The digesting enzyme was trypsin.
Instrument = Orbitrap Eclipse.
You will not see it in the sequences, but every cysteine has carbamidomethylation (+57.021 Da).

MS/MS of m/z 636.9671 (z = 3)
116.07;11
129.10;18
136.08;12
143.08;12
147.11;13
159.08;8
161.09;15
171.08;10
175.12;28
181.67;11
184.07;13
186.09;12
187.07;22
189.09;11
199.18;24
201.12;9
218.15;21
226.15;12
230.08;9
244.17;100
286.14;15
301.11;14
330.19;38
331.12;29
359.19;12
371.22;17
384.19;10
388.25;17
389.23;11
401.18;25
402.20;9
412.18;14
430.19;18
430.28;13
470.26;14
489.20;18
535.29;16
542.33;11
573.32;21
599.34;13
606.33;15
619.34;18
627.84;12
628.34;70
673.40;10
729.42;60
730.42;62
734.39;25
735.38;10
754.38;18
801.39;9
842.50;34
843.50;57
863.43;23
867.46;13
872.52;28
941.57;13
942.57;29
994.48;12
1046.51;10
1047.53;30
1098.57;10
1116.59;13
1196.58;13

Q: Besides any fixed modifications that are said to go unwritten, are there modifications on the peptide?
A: Yes; oxidation on M14.

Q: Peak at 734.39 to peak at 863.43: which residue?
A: Subtraction gives 129.04, which matches the residue mass of glutamate (E) (129.04).

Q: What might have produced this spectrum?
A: STANDIQANMEQAM[Oxidation]GIAK [almost certain]

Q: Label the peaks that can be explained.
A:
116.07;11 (n/a)
129.10;18 (y1-H2O)
136.08;12 (n/a)
143.08;12 (n/a)
147.11;13 (y1)
159.08;8 (n/a)
161.09;15 (a2)
171.08;10 (b2-H2O)
175.12;28 (n/a)
181.67;11 (n/a)
184.07;13 (n/a)
186.09;12 (n/a)
187.07;22 (n/a)
189.09;11 (b2)
199.18;24 (n/a)
201.12;9 (y2-NH3)
218.15;21 (y2)
226.15;12 (n/a)
230.08;9 (n/a)
244.17;100 (n/a)
286.14;15 (n/a)
301.11;14 (n/a)
330.19;38 (n/a)
331.12;29 (n/a)
359.19;12 (n/a)
371.22;17 (n/a)
384.19;10 (n/a)
388.25;17 (y4)
389.23;11 (n/a)
401.18;25 (n/a)
402.20;9 (n/a)
412.18;14 (n/a)
430.19;18 (n/a)
430.28;13 (n/a)
470.26;14 (n/a)
489.20;18 (b5)
535.29;16 (y5)
542.33;11 (y6-CH4SO)
573.32;21 (n/a)
599.34;13 (n/a)
606.33;15 (y6)
619.34;18 (n/a)
627.84;12 (n/a)
628.34;70 (n/a)
673.40;10 (n/a)
729.42;60 (n/a)
730.42;62 (n/a)
734.39;25 (y7)
735.38;10 (n/a)
754.38;18 (n/a)
801.39;9 (b8)
842.50;34 (n/a)
843.50;57 (n/a)
863.43;23 (y8)
867.46;13 (n/a)
872.52;28 (n/a)
941.57;13 (n/a)
942.57;29 (n/a)
994.48;12 (y9)
1046.51;10 (n/a)
1047.53;30 (n/a)
1098.57;10 (n/a)
1116.59;13 (n/a)
1196.58;13 (n/a)
Likely interfering peptide: GSGEVIGVTIDPK/2 at m/z 636.35, with y2 244.17, b4 331.12, y3 359.19, b5 430.19, y5 573.32, y7 729.42, y8 842.50, y9 941.57